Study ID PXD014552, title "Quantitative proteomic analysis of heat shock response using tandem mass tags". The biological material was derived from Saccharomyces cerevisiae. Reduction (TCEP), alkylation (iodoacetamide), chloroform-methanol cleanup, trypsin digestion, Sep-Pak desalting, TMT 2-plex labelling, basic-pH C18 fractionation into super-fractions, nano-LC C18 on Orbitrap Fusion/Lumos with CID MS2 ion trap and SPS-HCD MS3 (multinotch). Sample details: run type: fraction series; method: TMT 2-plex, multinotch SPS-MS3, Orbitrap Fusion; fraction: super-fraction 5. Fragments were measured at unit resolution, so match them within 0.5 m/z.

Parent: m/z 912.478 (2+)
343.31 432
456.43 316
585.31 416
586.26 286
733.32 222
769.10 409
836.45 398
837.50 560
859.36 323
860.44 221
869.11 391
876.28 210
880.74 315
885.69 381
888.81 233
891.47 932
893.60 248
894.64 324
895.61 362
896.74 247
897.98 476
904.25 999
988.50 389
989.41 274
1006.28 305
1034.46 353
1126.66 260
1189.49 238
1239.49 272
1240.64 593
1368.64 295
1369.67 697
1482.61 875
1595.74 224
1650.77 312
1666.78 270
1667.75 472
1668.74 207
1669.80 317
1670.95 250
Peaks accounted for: none made
Top candidate: no confident match
Measured neutral mass: 1822.941 Da